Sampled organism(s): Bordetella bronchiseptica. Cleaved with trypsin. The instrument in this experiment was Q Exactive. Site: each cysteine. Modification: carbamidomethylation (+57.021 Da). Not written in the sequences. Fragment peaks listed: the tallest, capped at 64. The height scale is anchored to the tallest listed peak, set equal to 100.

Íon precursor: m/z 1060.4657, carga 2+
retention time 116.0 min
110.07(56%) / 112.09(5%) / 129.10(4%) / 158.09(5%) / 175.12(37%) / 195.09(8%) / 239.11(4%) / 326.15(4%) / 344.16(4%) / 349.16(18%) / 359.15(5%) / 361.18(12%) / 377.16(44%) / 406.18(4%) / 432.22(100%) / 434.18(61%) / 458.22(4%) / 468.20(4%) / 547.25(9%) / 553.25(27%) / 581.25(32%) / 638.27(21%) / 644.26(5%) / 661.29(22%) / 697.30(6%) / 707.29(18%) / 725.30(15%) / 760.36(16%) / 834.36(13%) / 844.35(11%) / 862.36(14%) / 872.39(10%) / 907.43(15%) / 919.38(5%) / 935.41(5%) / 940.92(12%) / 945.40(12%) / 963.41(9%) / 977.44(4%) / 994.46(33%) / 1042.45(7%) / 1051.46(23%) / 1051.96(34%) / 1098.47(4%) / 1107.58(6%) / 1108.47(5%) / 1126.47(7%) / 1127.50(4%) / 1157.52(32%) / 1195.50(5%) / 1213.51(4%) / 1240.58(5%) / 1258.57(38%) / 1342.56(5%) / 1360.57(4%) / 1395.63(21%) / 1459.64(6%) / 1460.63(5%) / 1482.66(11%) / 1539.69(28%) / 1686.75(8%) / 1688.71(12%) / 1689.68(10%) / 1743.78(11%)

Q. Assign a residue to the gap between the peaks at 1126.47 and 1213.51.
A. The observed gap, 87.04, agrees with the residue mass of serine (S), 87.03.

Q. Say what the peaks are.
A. imm. H = 110.07, imm. R-NH3 = 112.09, y1-NH3 = 158.09, y1 = 175.12, int HG = 195.09, int HT = 239.11, int SHT = 326.15, y3-NH3 = 344.16, a3 = 349.16, b3-H2O = 359.15, y3 = 361.18, b3 = 377.16, a4 = 406.18, y4 = 432.22, b4 = 434.18, y5 = 547.25, a5 = 553.25, b5 = 581.25, b6 = 638.27, y6-NH3 = 644.26, y6 = 661.29, a7 = 697.30, b7-H2O = 707.29, b7 = 725.30, y7 = 760.36, a8 = 834.36, b8-H2O = 844.35, b8 = 862.36, y16^2+ = 872.39, y8 = 907.43, a9 = 935.41, y17^2+ = 940.92, b9-H2O = 945.40, b9 = 963.41, y9-NH3 = 977.44, y9 = 994.46, prec-H2O^2+ = 1051.46, prec-NH3^2+ = 1051.96, a10 = 1098.47, b10 = 1126.47, y10 = 1157.52, b11-H2O = 1195.50, b11 = 1213.51, y11 = 1258.57, b12-H2O = 1342.56, b12 = 1360.57, y12 = 1395.63, b13 = 1459.64, y13 = 1482.66, y14 = 1539.69, y15 = 1686.75, b15 = 1688.71, y16 = 1743.78

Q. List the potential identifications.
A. (pyro)-QQHGFGSHTYSFVNDAGER
Match confidence: 0.99

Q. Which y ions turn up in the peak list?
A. y1, y3, y4, y5, y6, y7, y8, y9, y10, y11, y12, y13, y14, y15, y16 and y17.

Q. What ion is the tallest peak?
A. m/z 432.22 is assigned as y4, that is, the last 4 residues (AGER), charge 1+.

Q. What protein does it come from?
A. Catalase (katA, P0A324), residues 193 to 211.